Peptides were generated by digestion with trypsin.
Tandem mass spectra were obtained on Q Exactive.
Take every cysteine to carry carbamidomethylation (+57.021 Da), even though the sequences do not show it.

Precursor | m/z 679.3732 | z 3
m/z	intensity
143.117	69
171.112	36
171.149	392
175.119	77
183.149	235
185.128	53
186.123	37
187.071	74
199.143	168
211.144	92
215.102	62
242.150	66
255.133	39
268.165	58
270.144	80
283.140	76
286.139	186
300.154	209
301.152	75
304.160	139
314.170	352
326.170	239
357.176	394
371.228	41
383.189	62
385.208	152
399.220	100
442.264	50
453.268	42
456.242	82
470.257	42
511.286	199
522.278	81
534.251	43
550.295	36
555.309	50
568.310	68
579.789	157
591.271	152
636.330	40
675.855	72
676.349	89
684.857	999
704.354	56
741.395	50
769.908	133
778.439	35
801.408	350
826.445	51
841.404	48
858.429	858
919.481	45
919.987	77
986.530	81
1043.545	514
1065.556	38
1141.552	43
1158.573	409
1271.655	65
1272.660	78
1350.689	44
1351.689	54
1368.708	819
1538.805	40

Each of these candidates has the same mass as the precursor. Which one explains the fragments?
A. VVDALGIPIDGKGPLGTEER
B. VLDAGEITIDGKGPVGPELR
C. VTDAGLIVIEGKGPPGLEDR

The answer is A, VVDALGIPIDGKGPLGTEER. b and y ions matched in the spectrum: 25 for A, 3 for B and 1 for C.

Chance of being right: 99%
Marked peaks: {"175.119": "y1", "304.160": "y2", "534.251": "y4", "591.271": "y5", "704.354": "y6", "801.408": "y7", "858.429": "y8", "986.530": "y9", "1043.545": "y10", "522.278": "y10(2+)", "1158.573": "y11", "579.789": "y11(2+)", "1271.655": "y12", "636.330": "y12(2+)", "1368.708": "y13", "684.857": "y13(2+)", "741.395": "y14(2+)", "1538.805": "y15", "769.908": "y15(2+)", "826.445": "y16(2+)", "919.481": "y18(2+)", "199.143": "b2", "314.170": "b3", "385.208": "b4", "555.309": "b6", "841.404": "y8-17", "1141.552": "y11-17", "1350.689": "y13-18", "1351.689": "y13-17", "675.855": "y13-18(2+)", "676.349": "y13-17(2+)", "171.149": "a2", "143.117": "int LG-28", "171.112": "int LG", "183.149": "int IP-28", "185.128": "int AL", "186.123": "int GK", "187.071": "int DA", "211.144": "int IP", "215.102": "int VD", "242.150": "int ALG", "268.165": "int GIP", "286.139": "int VDA", "300.154": "int DAL", "301.152": "int DGK", "326.170": "int PID", "357.176": "int DALG", "383.189": "int PIDG", "399.220": "int VDAL", "511.286": "int PIDGK", "568.310": "int PIDGKG", "919.987": "y18(2+) 13C", "1272.660": "y12 13C"}